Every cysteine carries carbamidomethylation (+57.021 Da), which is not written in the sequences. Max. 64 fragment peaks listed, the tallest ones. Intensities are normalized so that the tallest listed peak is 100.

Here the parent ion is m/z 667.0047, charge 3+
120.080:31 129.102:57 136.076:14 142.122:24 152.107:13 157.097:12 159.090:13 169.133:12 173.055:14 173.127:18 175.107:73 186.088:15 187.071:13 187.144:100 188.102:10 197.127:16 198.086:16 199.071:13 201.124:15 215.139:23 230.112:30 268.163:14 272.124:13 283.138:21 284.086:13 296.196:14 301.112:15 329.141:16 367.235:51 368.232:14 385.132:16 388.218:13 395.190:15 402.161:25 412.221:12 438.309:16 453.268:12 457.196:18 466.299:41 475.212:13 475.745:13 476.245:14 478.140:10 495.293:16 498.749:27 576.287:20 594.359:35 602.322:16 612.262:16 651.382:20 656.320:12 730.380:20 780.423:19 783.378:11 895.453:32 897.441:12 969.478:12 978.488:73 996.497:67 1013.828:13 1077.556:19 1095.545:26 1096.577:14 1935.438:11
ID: VPVAVQGEDTVQSLTQGDGV - near certain
Modifications: none; Elemental formula: C84H139N23O33; Mass error: +0.9 ppm; Share of listed intensity explained: 43%; Bonds covered: 11 of 19; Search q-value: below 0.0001; Protein match: Complement C3 (C3, P01024); Protein positions: 387-406; Specificity: one end was not made by the enzyme; Order taken from the database: V1-P2, V11-T15, Q16-D18, G19-V20
Assignments:
120.080 31 ?
129.102 57 ?
136.076 14 ?
142.122 24 ?
152.107 13 ?
157.097 12 y2-H2O
159.090 13 ?
169.133 12 a2
173.055 14 ?
173.127 18 ?
175.107 73 y2
186.088 15 ?
187.071 13 ?
187.144 100 ?
188.102 10 ?
197.127 16 b2
198.086 16 ?
199.071 13 ?
201.124 15 ?
215.139 23 ?
230.112 30 ?
268.163 14 int(PVA)
272.124 13 y3-H2O
283.138 21 ?
284.086 13 ?
296.196 14 b3
301.112 15 int(QGD)
329.141 16 y4-H2O
367.235 51 b4
368.232 14 ?
385.132 16 ?
388.218 13 ?
395.190 15 ?
402.161 25 int(TQGD)
412.221 12 ?
438.309 16 a5
453.268 12 ?
457.196 18 ?
466.299 41 b5
475.212 13 y5
475.745 13 ?
476.245 14 ?
478.140 10 ?
495.293 16 int(PVAVQ)
498.749 27 ?
576.287 20 ?
594.359 35 b6
602.322 16 ?
612.262 16 ?
651.382 20 b7
656.320 12 ?
730.380 20 ?
780.423 19 b8
783.378 11 ?
895.453 32 b9
897.441 12 ?
969.478 12 ?
978.488 73 b10-H2O
996.497 67 b10
1013.828 13 ?
1077.556 19 b11-H2O
1095.545 26 ?
1096.577 14 ?
1935.438 11 ?

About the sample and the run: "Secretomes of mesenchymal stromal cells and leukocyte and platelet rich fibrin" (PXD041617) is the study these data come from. The biological material was derived from Homo sapiens. The sample: material: L-PRF conditioned medium; extract: conditioned medium, 3 kDa ultrafiltration. For digestion, trypsin was used. Spectra were recorded on LTQ Orbitrap Elite using HCD fragmentation.